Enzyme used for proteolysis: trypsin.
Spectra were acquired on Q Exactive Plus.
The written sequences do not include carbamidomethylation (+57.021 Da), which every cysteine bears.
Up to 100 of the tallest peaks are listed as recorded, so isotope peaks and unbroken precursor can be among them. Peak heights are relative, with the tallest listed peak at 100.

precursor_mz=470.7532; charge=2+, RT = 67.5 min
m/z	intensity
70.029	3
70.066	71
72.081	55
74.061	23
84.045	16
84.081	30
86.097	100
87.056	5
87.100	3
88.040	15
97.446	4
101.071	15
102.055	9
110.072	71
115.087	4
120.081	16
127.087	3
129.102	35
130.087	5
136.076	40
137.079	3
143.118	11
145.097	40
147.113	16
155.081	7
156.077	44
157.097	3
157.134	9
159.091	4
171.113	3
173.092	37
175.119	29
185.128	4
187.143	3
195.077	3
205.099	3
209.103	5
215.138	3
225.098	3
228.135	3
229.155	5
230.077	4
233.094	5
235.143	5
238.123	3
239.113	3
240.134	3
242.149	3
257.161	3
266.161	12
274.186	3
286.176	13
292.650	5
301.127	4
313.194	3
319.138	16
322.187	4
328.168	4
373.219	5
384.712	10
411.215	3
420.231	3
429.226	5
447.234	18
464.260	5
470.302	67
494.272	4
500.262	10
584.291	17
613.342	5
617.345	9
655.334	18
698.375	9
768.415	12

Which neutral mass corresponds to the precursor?
The neutral mass is 939.492 Da, from (m/z − 1.00728) × 2.

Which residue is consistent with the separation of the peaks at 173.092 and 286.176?
The interval measures 113.084 and matches leucine or isoleucine (L/I), residue mass 113.084.

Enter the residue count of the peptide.
Length: 8 residues.

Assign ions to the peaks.
86.097: Imm-L/I
110.072: Imm-H
156.077: y(1)
136.076: Imm-Y
145.097: a(2)
173.092: b(2)
84.081: Imm-K-NH3
74.061: a(1)
447.234: y(3)
655.334: y(5)
584.291: y(4)
319.138: y(2)
286.176: b(3)
768.415: y(6)
266.161: internal HK
500.262: internal AHKY
384.712: y(6)(2+)
157.134: internal AL-CO
155.081: b(2)-H2O
429.226: y(3)-H2O
292.650: y(4)(2+)
209.103: internal AH
185.128: internal AL
322.187: internal LAH
494.272: b(5)
328.168: y(5)(2+)
301.127: y(2)-H2O
420.231: y(7)(2+)
87.100: Imm-L/I M+1
137.079: Imm-Y M+1

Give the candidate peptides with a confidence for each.
TALAHKYH
Match confidence: 0.99
Not ruled out: none

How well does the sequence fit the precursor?
The calculated value is m/z 470.7536, and the resulting error is -0.9 ppm.

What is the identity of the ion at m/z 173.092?
At m/z 173.092: b(2), corresponding to the first 2 residues (TA), charge 1+.

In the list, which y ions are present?
y1, y2, y3, y4, y5, y6 and y7.

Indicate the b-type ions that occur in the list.
b2, b3 and b5.